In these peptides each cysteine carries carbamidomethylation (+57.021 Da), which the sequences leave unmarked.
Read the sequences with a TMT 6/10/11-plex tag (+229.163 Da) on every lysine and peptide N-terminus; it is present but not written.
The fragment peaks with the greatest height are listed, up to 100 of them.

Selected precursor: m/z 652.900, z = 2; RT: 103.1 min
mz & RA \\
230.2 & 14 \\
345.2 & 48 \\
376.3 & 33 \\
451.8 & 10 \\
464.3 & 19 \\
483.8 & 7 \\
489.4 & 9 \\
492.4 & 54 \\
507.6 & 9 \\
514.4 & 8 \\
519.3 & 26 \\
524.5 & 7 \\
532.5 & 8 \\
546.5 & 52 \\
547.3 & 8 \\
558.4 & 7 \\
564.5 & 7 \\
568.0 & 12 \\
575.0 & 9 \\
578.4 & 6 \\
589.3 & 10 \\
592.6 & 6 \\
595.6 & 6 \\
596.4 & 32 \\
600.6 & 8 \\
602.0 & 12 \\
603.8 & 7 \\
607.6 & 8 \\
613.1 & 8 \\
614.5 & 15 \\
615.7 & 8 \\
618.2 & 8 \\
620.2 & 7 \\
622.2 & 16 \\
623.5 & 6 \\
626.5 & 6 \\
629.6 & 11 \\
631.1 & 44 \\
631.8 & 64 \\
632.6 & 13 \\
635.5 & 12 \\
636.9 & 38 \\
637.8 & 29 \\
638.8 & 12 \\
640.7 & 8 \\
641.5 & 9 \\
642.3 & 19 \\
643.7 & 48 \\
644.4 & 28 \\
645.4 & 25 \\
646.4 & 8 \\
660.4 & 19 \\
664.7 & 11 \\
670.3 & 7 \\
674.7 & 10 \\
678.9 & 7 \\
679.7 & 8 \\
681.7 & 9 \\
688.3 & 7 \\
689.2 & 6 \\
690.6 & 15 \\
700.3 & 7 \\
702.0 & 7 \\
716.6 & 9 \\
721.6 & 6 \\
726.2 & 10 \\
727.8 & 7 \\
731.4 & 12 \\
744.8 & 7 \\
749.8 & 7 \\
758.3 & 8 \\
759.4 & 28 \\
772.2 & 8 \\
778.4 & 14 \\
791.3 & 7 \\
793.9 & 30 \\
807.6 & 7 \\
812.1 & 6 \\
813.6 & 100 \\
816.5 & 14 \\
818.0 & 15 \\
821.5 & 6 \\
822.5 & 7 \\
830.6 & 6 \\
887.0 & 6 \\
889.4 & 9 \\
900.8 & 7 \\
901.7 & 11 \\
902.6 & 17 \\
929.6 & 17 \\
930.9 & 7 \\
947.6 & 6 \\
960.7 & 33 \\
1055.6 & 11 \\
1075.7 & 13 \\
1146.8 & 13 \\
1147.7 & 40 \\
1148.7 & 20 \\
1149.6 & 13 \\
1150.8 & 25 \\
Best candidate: DFPAVGLK
P(correct): 99%
PTMs: only the fixed ones; Formula: C56[13C]8H103N11[15N]2O15; Calculated mass: 1303.7906 Da; Share of listed intensity explained: 34%; Backbone bonds with an ion: 7 of 7; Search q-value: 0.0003; Organism: Homo sapiens; Neutral mass: 1303.785 Da
Assigned peaks: 813.6 y6 | 492.4 b2 | 546.5 y3 | 345.2 b1 | 643.7 precursor-H2O²⁺ | 376.3 y1 | 960.7 y7 | 759.4 b5 | 642.3 b4-H2O | 464.3 a2 | 660.4 b4 | 929.6 b7 | 816.5 b6 | 731.4 a5 | 589.3 b3 | 716.6 y5 | 489.4 y2 | 547.3 y3+i

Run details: Sample origin: Homo sapiens. Digested with trypsin. MS2 spectra: CID, acquired on Orbitrap Fusion Lumos. MS2 resolution: low (0.5 m/z tolerance).